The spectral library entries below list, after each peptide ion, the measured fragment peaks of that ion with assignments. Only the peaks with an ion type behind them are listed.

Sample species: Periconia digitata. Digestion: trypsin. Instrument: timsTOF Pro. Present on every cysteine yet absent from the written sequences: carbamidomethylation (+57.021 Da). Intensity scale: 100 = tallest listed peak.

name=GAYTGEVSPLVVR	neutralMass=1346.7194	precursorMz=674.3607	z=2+
274.116, 1 b3-H2O; 288.115, 4 TGE internal; 292.124, 3 b3; 373.251, 2 y3; 375.160, 7 b4-H2O;
422.197, 2 a5; 450.201, 3 b5; 486.327, 1 y4; 561.226, 7 b6-H2O; 566.365, 1 y5-NH3;
579.237, 17 b6; 583.387, 30 y5; 601.330, 3 y11-H2O++; 601.827, 5 y11-NH3++; 610.331, 17 y11++;
660.300, 3 b7-H2O; 670.419, 77 y6; 678.305, 10 b7; 765.335, 8 b8; 769.491, 65 y7;
898.534, 37 y8; 937.542, 9 y9-H2O; 955.554, 100 y9; 1038.583, 2 y10-H2O; 1056.599, 54 y10;
1219.651, 1 y11
//
ID confidence: 99%

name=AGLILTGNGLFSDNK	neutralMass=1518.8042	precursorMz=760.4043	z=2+
242.145, 9 b3; 284.196, 4 GLI internal; 327.236, 13 a4; 355.230, 23 b4; 376.180, 3 y3;
440.319, 11 a5; 463.214, 13 y4; 468.312, 16 b5; 541.366, 7 a6; 551.350, 7 b6-H2O;
569.361, 10 b6; 608.375, 4 b7-H2O; 610.277, 20 y5; 626.381, 6 b7; 687.364, 3 y13-H2O++;
715.875, 2 y14-H2O++; 722.411, 1 b8-H2O; 723.362, 6 y6; 740.420, 3 b8; 780.384, 18 y7;
797.444, 4 b9; 882.537, 2 a10; 894.431, 18 y8; 910.533, 6 b10; 934.435, 7 y9-NH3;
951.448, 73 y9; 1034.488, 2 y10-H2O; 1035.475, 7 y10-NH3; 1039.580, 3 b11-H2O; 1052.495, 100 y10;
1057.597, 4 b11; 1144.635, 1 b12; 1147.567, 5 y11-H2O; 1148.555, 8 y11-NH3; 1165.580, 89 y11;
1259.654, 3 b13; 1260.647, 6 y12-H2O; 1278.661, 34 y12; 1519.802, 62 p
//
ID confidence: 99%